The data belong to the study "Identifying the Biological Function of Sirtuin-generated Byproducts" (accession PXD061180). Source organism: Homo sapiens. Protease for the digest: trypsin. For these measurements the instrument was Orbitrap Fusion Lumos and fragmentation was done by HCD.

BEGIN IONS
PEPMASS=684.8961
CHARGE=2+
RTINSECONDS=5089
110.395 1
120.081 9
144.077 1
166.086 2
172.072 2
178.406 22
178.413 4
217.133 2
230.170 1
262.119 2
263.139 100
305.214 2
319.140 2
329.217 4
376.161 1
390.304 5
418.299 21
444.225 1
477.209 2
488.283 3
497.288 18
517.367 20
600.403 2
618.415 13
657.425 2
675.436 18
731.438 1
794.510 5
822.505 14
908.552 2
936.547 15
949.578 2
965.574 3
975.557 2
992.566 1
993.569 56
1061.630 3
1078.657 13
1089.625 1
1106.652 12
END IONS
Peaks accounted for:
120.081	imm(F)
144.077	int(NG-CO)
166.086	y1
172.072	int(NG)
262.119	int(FN)
263.139	y2
305.214	tag ion
319.140	int(GFN)
376.161	int(GFNG)
390.304	a1
418.299	b1
517.367	b2
600.403	b3-H2O
618.415	b3
657.425	b4-H2O
675.436	b4
794.510	a5
822.505	b5
908.552	a6
936.547	b6
965.574	a7
975.557	b7-H2O
993.569	b7
1078.657	a8
1089.625	b8-NH3
1106.652	b8
Peptide: [+304.2071]-IVTGFNGIPF
Estimated probability: 0.99
PTMs: a TMTpro tag on the N-terminus; Explained intensity: 83%; Bonds covered: 9 of 9; Source protein: Serine/threonine-protein phosphatase 4 regulatory subunit 2 (PPP4R2, Q9NY27); Observed mass: 1367.778 Da; Order not fixed by the main ion series: none